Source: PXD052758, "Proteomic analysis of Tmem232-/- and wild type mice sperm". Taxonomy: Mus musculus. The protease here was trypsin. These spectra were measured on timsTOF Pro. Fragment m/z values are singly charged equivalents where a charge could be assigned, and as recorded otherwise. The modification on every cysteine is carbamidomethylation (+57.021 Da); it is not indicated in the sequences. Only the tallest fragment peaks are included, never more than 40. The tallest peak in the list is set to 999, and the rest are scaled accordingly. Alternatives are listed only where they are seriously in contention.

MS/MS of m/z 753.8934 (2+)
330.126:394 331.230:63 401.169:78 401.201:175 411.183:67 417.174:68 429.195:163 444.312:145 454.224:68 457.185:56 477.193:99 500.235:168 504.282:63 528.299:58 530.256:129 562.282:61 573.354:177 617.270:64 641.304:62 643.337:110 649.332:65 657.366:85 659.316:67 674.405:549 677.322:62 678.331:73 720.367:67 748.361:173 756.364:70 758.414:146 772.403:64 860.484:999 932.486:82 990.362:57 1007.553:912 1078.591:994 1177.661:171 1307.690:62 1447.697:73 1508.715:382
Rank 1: AEEVAFWTELLAK
Estimated confidence: 99%
Calculated monoisotopic mass: 1505.7766 Da | Precursor mass error: -2.9 ppm | Matched intensity: 71% | Cleavages seen: 8 of 12
Labelled peaks: 330.126 b(3) | 331.230 y(3) | 401.201 a(4) | 411.183 b(4)-H2O | 417.174 int(WTE) | 429.195 b(4) | 444.312 y(4) | 500.235 b(5) | 504.282 y(8)++ | 530.256 int(WTEL) | 573.354 y(5) | 674.405 y(6) | 860.484 y(7) | 1007.553 y(8) | 1078.591 y(9) | 1177.661 y(10)